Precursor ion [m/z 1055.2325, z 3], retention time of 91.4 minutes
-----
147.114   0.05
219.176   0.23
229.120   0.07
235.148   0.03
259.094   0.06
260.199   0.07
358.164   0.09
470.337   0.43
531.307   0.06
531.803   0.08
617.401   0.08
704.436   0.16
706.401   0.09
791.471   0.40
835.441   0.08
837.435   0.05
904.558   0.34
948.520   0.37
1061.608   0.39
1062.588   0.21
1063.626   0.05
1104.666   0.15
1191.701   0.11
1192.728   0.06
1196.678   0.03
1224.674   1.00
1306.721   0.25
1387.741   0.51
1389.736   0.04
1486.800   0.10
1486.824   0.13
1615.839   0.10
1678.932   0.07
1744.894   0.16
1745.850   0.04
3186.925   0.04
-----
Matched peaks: 147.114 (y(1) +K) | 260.199 (y(2) +L) | 470.337 (y(4) +PL) | 617.401 (y(5) +F) | 704.436 (y(6) +S) | 791.471 (y(7) +S) | 904.558 (y(8) +I) | 1104.666 (y(10) +SL) | 1191.701 (y(11) +S) | 1306.721 (y(12) +D) | 706.401 (b(6)) | 835.441 (b(7) +E) | 948.520 (b(8) +L) | 1061.608 (b(9) +L) | 531.307 (b(9)^2+) | 1224.674 (b(10) +Y) | 1387.741 (b(11) +Y) | 1486.800 (b(12) +V) | 1615.839 (b(13) +E) | 1744.894 (b(14) +E) | 1196.678 (a(10)) | 229.120 (int. DI) | 259.094 (int. EE) | 358.164 (int. VEE)
Likeliest peptide: ADIH[Carbamidomethyl]LVELLYYVEELDSSLISSFPLLK (toss-up, 50%); [Carbamidomethyl]-ADIHLVELLYYVEELDSSLISSFPLLK (long shot, 5%)
Positional isomers that this scan does not fully resolve.

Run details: The sample was sourced from Homo sapiens. Sample details: material: laser-microdissected glomeruli (FFPE kidney biopsy); clinical group: dense deposit disease. Digestion protease: trypsin.